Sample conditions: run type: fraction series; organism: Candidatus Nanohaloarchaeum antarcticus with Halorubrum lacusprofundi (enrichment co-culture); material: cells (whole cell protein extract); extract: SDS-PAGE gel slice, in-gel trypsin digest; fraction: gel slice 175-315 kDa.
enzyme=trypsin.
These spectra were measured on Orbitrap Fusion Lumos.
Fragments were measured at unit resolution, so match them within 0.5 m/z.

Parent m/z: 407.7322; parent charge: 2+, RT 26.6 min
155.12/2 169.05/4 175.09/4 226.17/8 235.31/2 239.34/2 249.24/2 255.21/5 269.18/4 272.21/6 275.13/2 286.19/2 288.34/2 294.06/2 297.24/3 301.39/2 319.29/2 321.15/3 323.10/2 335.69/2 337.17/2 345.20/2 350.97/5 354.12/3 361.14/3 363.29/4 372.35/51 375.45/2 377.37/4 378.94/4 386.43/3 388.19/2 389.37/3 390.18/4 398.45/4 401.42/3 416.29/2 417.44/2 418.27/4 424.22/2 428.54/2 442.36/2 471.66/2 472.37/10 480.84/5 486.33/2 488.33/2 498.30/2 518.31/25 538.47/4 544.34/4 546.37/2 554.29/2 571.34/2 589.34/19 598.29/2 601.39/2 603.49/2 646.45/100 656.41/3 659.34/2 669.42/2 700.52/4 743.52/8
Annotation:
646.45 y6
372.35 y7 2+
518.31 y4
589.34 y5
743.52 y7
226.17 b3
272.21 y2
255.21 y2-NH3
175.09 y1
169.05 b2
297.24 b4
Interpretation: APGAFVPR
Confidence in the match: 99%
Molecular formula: C38H59N11O9; Theoretical neutral mass: 813.4497 Da; Mass error: +0.2 ppm; Cleavages seen: 6 of 7; Measured neutral mass: 813.450 Da